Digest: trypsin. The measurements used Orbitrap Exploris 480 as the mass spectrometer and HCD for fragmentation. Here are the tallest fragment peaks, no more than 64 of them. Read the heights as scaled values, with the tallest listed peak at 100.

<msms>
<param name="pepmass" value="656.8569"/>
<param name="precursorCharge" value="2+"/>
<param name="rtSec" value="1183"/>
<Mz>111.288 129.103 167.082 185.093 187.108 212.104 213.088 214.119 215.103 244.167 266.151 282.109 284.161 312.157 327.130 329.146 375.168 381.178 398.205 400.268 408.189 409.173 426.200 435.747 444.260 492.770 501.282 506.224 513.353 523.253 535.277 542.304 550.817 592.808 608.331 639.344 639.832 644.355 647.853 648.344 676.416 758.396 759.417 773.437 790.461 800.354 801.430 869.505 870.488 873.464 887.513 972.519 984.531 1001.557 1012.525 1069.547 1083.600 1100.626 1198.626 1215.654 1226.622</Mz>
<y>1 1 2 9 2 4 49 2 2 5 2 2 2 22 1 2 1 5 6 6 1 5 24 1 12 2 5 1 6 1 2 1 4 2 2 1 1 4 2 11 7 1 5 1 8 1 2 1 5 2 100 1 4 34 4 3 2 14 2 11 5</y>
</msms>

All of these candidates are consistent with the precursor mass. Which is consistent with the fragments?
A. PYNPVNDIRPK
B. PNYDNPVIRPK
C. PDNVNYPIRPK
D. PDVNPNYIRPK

The answer is PDVNPNYIRPK, option D.

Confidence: very high
Matched peaks: y1-H2O = 129.103 | a2 = 185.093 | int(DV-CO) = 187.108 | int(NP) = 212.104 | b2 = 213.088 | int(VN) = 214.119 | int(DV) = 215.103 | y2 = 244.167 | a3 = 284.161 | b3 = 312.157 | int(DVN) = 329.146 | int(PNY) = 375.168 | a4 = 398.205 | y3 = 400.268 | b4-H2O = 408.189 | b4-NH3 = 409.173 | b4 = 426.200 | y7-NH3++ = 435.747 | y7++ = 444.260 | y8-NH3++ = 492.770 | y8++ = 501.282 | b5-NH3 = 506.224 | y4 = 513.353 | b5 = 523.253 | b9++ = 535.277 | y9-NH3++ = 542.304 | y9++ = 550.817 | y10++ = 608.331 | int(PNYIR) = 644.355 | precursor-H2O++ = 647.853 | precursor-NH3++ = 648.344 | y5 = 676.416 | y6-NH3 = 773.437 | y6 = 790.461 | b7 = 800.354 | y7-NH3 = 870.488 | y7 = 887.513 | y8-NH3 = 984.531 | y8 = 1001.557 | b9 = 1069.547 | y9-NH3 = 1083.600 | y9 = 1100.626 | y10-NH3 = 1198.626 | y10 = 1215.654